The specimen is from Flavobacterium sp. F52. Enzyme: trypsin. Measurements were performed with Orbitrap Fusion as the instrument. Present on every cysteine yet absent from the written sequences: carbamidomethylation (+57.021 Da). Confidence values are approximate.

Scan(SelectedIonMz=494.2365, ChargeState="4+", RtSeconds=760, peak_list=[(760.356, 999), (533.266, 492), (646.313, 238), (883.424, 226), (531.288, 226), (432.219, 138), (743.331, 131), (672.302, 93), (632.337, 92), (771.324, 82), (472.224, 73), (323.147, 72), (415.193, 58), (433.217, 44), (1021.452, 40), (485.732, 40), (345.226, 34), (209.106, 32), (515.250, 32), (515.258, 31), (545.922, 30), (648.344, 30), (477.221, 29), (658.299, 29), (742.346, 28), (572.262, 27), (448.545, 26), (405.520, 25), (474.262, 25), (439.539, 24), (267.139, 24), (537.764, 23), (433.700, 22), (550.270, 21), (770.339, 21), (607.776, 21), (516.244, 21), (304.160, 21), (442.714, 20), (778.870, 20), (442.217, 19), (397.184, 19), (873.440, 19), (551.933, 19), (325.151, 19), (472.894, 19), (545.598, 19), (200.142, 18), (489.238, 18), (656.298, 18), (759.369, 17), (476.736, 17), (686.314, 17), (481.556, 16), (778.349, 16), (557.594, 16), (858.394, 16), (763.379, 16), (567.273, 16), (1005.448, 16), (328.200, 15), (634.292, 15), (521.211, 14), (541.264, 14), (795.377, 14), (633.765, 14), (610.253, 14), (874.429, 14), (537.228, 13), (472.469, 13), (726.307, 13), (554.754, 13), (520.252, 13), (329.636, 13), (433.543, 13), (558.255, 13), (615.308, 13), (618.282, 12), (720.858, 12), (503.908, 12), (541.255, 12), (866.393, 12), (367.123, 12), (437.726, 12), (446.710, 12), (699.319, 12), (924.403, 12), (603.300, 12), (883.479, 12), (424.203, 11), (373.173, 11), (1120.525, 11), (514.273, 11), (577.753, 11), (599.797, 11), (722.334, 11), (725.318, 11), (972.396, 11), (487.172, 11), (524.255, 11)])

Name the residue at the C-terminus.
Arginine, symbol R.

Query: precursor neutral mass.
M = (m/z − 1.00728) × 4 = 1972.917 Da.

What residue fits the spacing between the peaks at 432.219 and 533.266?
The observed gap, 101.047, agrees with the residue mass of threonine (T), 101.048.

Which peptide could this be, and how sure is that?
AHNPNGHLKEDEVTQER (fairly high)

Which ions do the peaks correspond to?
b2+ at 209.106; y4++ at 267.139; y2+ at 304.160; b3+ at 323.147; int(KED) at 373.173; y3-NH3+ at 415.193; y3+ at 432.219; y15++++ at 442.217; b9-NH3++ at 476.736; y4-H2O+ at 515.258; y4-NH3+ at 516.244; y4+ at 533.266; b10-NH3++ at 541.264; b15+++ at 557.594; y9++ at 567.273; y5-NH3+ at 615.308; y5+ at 632.337; y12++ at 720.858; y7-H2O+ at 858.394; y15-H2O++ at 874.429; y15++ at 883.424; y8+ at 1005.448
Likely co-fragmented peptide: NINDGEAVR (2+), giving y3+ at 345.226; y5+ at 531.288; y6+ at 646.313; y7+ at 760.356; y8+ at 873.440